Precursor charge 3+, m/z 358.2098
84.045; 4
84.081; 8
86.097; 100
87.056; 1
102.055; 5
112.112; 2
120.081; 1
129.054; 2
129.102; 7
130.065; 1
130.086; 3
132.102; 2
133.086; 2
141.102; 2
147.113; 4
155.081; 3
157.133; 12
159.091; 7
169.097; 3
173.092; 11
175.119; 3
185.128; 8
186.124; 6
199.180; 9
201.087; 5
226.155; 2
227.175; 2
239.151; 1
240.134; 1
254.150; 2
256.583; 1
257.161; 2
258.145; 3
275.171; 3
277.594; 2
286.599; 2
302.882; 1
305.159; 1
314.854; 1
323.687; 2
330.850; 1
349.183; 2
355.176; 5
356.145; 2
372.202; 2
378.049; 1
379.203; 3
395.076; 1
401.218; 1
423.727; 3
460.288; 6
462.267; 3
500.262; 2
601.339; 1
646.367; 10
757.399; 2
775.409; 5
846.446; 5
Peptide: ILAEWK[Carbamidomethyl]QK (prob. 0.90)
Intensity explained: 79%
Bonds covered: 6 of 7
Measured neutral mass: 1071.608 Da
Labelled peaks: 84.045 = imm(E-18); 84.081 = imm(K-17); 86.097 = imm(L/I); 102.055 = imm(E); 129.102 = y1-18; 130.086 = y1-17; 147.113 = y1; 157.133 = int. LA-28; 159.091 = imm(W); 173.092 = int. AE-28; 185.128 = int. LA; 199.180 = a2; 201.087 = int. AE; 227.175 = b2; 257.161 = y2-18; 258.145 = y2-17; 275.171 = y2; 323.687 = y4(2+); 372.202 = int. WK[Carbamidomethyl]; 379.203 = y5-18(2+); 423.727 = y6(2+); 460.288 = y3; 500.262 = int. WK[Carbamidomethyl]Q; 646.367 = y4; 757.399 = y5-18; 775.409 = y5; 846.446 = y6

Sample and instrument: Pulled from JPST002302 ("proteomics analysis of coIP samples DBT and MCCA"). The sample was sourced from Mus musculus. The sample: genotype: wild type; treatment: IgG control pull-down. The peptides come from proteins digested with trypsin. The instrument was Q Exactive, and the fragmentation method was HCD.